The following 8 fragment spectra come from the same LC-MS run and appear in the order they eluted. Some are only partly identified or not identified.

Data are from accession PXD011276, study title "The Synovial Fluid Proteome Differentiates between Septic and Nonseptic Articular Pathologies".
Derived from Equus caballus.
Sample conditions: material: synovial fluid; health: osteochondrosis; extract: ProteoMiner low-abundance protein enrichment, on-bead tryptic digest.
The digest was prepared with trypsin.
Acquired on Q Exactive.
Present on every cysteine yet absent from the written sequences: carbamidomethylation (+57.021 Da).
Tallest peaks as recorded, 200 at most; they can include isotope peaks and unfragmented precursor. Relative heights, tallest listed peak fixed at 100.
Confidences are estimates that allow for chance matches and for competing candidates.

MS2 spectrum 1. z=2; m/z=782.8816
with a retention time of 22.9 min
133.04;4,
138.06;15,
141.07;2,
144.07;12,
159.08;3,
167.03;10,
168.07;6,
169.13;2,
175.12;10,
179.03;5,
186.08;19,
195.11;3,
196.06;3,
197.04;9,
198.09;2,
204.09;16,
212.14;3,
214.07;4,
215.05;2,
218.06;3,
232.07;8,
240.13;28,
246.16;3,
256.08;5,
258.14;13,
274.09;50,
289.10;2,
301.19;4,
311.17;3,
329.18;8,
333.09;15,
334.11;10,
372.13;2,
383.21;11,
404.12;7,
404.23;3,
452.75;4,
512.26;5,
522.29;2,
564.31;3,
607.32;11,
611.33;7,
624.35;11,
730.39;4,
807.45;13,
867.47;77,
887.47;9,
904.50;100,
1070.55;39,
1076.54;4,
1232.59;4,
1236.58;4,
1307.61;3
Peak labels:
* 175.12 = y1 +R
* 246.16 = y2 +A
* 383.21 = y3 +H
* 512.26 = y4 +E
* 611.33 = y5 +V
* 807.45 = y7 +PV
* 404.23 = y7^2+
* 904.50 = y8 +P
* 452.75 = y8^2+
* 1076.54 = y10 +GD
* 1236.58 = y11 +C
* 1307.61 = y12 +A
* 159.08 = b2 +GT
* 258.14 = b3 +V
* 329.18 = b4 +A
* 887.47 = y8-NH3
* 141.07 = b2-H2O
* 240.13 = b3-H2O
* 311.17 = b4-H2O
* 301.19 = a4
* 289.10 = internal ACG
* 333.09 = internal CGD
* 404.12 = internal ACGD
* 522.29 = internal PPVVE
* 133.04 = Imm-C(cam)
Peptide matches: {"GTVACGDPPVVEHAR": "almost certain, 99%"}
Calculated monoisotopic mass: 1563.7464 Da
Share of listed intensity explained: 44%

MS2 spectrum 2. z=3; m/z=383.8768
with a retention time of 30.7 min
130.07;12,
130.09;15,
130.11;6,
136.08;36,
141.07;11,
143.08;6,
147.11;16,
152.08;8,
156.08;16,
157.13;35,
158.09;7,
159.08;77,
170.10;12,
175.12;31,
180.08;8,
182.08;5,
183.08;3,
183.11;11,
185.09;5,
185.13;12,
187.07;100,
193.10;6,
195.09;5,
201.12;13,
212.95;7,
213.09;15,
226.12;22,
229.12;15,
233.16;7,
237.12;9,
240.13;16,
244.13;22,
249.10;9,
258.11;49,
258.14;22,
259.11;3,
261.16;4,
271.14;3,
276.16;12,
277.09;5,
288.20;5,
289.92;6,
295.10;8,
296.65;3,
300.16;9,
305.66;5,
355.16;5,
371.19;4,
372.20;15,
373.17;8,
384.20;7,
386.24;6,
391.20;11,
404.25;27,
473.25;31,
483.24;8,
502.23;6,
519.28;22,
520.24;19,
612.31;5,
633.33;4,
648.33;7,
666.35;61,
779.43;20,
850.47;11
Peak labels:
* 147.11 = y1 +K
* 276.16 = y2 +E
* 404.25 = y3 +K
* 519.28 = y4 +D
* 666.35 = y5 +F
* 779.43 = y6 +I
* 850.47 = y7 +A
* 229.12 = b2 +ID
* 300.16 = b3 +A
* 371.19 = b4 +A
* 130.09 = y1-NH3
* 258.14 = y2-H2O
* 386.24 = y3-H2O
* 648.33 = y5-H2O
* 201.12 = a2
* 258.11 = internal DAA
* 355.16 = internal DKE-H2O
* 373.17 = internal DKE
* 391.20 = internal FDK
* 520.24 = internal FDKE
* 259.11 = internal DAA 13C
Peptide matches: {"IDAAIFDKEK": "almost certain, 99%"}
Calculated monoisotopic mass: 1148.6077 Da
Share of listed intensity explained: 36%

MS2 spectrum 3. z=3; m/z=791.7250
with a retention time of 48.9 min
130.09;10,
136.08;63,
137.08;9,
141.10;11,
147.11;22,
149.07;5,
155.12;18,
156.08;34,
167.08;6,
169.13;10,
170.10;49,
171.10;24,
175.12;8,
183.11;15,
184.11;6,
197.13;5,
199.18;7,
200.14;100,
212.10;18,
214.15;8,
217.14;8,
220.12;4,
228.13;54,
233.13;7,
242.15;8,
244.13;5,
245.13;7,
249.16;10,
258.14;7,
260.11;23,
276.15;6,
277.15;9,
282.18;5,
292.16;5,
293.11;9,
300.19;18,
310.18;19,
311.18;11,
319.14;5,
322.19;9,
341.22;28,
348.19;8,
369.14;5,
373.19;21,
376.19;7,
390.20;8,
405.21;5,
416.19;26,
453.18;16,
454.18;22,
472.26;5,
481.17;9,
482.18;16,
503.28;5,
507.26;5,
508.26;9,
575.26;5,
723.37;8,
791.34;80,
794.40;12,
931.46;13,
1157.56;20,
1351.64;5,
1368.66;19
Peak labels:
* 147.11 = y1 +K
* 276.15 = y2 +E
* 390.20 = y3 +N
* 503.28 = y4 +L
* 723.37 = y6 +GY
* 794.40 = y7 +A
* 931.46 = y8 +H
* 1157.56 = y10 +PE
* 1368.66 = y12 +PN
* 228.13 = b2 +NI
* 341.22 = b3 +L
* 472.26 = b4 +M
* 130.09 = y1-NH3
* 258.14 = y2-H2O
* 1351.64 = y12-NH3
* 200.14 = a2
* 184.11 = internal PN-CO
* 212.10 = internal PN
* 214.15 = internal QL-CO
* 217.14 = internal LM-CO
* 242.15 = internal QL
* 245.13 = internal LM
* 249.16 = internal LY-CO
* 260.11 = internal MQ
* 277.15 = internal LY
* 293.11 = internal YE
* 373.19 = internal LMQ
* 405.21 = internal QLY
* 575.26 = internal PNPEH
* 136.08 = Imm-Y
* 137.08 = Imm-Y 13C
Peptide matches: {"NILMQLYEPNPEHAGYLNEK": "almost certain, 99%"}
Calculated monoisotopic mass: 2372.1471 Da
Share of listed intensity explained: 52%

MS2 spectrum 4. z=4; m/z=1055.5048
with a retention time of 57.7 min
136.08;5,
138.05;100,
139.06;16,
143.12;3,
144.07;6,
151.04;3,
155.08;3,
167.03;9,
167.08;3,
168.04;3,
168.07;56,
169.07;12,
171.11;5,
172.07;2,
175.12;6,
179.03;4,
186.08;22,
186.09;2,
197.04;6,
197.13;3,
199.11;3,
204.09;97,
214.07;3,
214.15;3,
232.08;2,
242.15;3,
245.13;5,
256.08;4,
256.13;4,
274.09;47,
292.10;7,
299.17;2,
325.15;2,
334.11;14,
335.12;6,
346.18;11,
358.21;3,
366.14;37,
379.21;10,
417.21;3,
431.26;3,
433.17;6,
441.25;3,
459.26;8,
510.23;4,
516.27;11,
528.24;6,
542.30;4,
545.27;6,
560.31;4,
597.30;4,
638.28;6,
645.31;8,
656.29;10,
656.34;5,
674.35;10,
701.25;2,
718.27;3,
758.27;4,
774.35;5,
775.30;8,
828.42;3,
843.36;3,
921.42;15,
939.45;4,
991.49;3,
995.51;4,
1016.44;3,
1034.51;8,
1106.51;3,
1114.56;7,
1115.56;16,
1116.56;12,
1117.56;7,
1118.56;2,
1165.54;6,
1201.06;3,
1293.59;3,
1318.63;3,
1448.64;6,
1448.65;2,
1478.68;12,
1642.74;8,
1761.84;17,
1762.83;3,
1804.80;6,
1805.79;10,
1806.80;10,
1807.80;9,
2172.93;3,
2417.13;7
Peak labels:
* 175.12 = y1 +R
* 379.21 = y3 +GF
* 516.27 = y4 +H
* 645.31 = y5 +E
* 774.35 = y6 +E
* 921.42 = y7 +F
* 1034.51 = y8 +I
* 1165.54 = y9 +M
* 1293.59 = y10 +Q
* 1478.68 = y12 +GQ
* 1761.84 = y15 +PSV
* 2417.13 = y22
* 199.11 = b2 +TP
* 346.18 = b3 +F
* 459.26 = b4 +I
* 560.31 = b5 +T
* 674.35 = b6 +N
* 828.42 = b8 +PG
* 991.49 = b9 +Y
* 1106.51 = b10 +D
* 1448.64 = b14
* 441.25 = b4-H2O
* 542.30 = b5-H2O
* 656.34 = b6-H2O
* 171.11 = a2
* 431.26 = a4
* 256.13 = internal PGT
* 299.17 = internal GIQ
* 358.21 = internal PFI
* 433.17 = internal PGYD
* 528.24 = internal PGTSGQ
* 597.30 = internal PSVGQQ
* 136.08 = Imm-Y
* 1762.83 = y15 13C
Peptide matches: {"TPFITNPGYDNGNGIQLPGTSGQQPSVGQQMIFEEHGFR": "almost certain, 99%"}
Calculated monoisotopic mass: 4217.9865 Da
Share of listed intensity explained: 25%

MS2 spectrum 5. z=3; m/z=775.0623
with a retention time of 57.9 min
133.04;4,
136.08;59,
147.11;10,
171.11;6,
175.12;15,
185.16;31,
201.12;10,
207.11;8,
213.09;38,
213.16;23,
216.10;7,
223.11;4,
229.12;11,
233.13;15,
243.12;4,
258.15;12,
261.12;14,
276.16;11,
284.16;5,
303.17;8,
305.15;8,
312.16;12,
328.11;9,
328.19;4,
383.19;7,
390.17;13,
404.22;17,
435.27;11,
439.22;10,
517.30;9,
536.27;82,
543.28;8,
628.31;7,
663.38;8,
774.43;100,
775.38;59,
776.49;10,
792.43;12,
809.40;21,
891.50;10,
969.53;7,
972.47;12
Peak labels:
* 147.11 = y1 +K
* 276.16 = y2 +E
* 439.22 = y3 +Y
* 536.27 = y4 +P
* 809.40 = y7 +SSV
* 972.47 = y8 +Y
* 213.16 = b2 +LV
* 969.53 = b9
* 258.15 = y2-H2O
* 185.16 = a2
* 171.11 = internal VA
* 213.09 = internal DP
* 216.10 = internal TN
* 233.13 = internal PY-CO
* 261.12 = internal PY
* 284.16 = internal SVP
* 312.16 = internal VDP
* 328.11 = internal DPD
* 383.19 = internal PDVA
* 390.17 = internal PYE
* 136.08 = Imm-Y
Peptide matches: {"LVVDLTNVDPDVAYSSVPYEK": "highly likely, 90%"}
Calculated monoisotopic mass: 2322.1631 Da
Share of listed intensity explained: 55%
Apparently also in the isolation window: EVVNSEDGSDCGDAVELDLFR [z=3] - y1 175.12, b2 229.12, b3 328.19, y3 435.27, y5 663.38, y6 792.43, y7 891.50

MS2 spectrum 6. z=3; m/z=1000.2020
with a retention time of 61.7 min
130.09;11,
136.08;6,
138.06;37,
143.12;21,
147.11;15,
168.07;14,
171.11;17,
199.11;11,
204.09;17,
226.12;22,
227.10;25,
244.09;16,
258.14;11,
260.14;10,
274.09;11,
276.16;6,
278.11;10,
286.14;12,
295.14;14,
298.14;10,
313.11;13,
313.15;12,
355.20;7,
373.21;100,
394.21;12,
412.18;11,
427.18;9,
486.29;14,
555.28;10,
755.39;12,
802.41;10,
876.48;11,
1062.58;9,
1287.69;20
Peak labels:
* 147.11 = y1 +K
* 276.16 = y2 +E
* 373.21 = y3 +P
* 486.29 = y4 +L
* 876.48 = y7 +YNL
* 1062.58 = y9 +SV
* 1287.69 = y11 +PQ
* 171.11 = b2 +AV
* 286.14 = b3 +D
* 130.09 = y1-NH3
* 355.20 = y3-H2O
* 143.12 = a2
* 258.14 = a3
* 199.11 = internal PE-CO
* 226.12 = internal PQ
* 227.10 = internal PE
* 244.09 = internal DQ
* 260.14 = internal MK
* 278.11 = internal YN
* 295.14 = internal SPQ-H2O
* 298.14 = internal PEA
* 313.15 = internal SPQ
* 427.18 = internal PEAE
* 136.08 = Imm-Y
Peptide matches: {"AVDQSVLLMKPEAELSPQSVYNLLPEK": "highly likely, 90%"}
Calculated monoisotopic mass: 2997.5733 Da
Share of listed intensity explained: 73%

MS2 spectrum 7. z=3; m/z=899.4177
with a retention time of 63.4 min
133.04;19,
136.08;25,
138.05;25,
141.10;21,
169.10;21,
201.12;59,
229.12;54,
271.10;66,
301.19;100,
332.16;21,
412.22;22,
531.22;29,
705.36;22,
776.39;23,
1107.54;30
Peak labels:
* 301.19 = y3 +PGK
* 705.36 = y6 +FQE
* 776.39 = y7 +A
* 1107.54 = y10 +PAY
* 229.12 = b2 +DL
* 412.22 = y4-H2O
* 201.12 = a2
* 141.10 = internal PA-CO
* 169.10 = internal PA
* 332.16 = internal PAY
* 133.04 = Imm-C(cam)
* 136.08 = Imm-Y
Peptide matches: {"DLLGGGVSVEDCCLNPAYAFQEPGK": "about even, 60%", "none of these": "about even, 40%"}

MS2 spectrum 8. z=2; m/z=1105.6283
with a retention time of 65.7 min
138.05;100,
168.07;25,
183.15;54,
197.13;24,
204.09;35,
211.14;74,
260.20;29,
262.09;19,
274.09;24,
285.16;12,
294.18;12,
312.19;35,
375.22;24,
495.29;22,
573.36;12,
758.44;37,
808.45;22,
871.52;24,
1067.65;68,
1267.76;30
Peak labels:
* 260.20 = y2 +LK
* 375.22 = y3 +D
* 573.36 = y5 +VV
* 758.44 = y7 +GQ
* 871.52 = y8 +I
* 1067.65 = y10 +PV
* 1267.76 = y12 +SL
* 211.14 = b2 +IP
* 183.15 = a2
* 197.13 = internal PV
* 262.09 = internal TC
* 285.16 = internal GQV
* 294.18 = internal PIT-H2O
* 312.19 = internal PIT
* 495.29 = internal PVIGQ
Peptide matches: {"IPITCTASVSLPVIGQVVDLK": "highly likely, 90%"}
Calculated monoisotopic mass: 2209.2392 Da
Share of listed intensity explained: 70%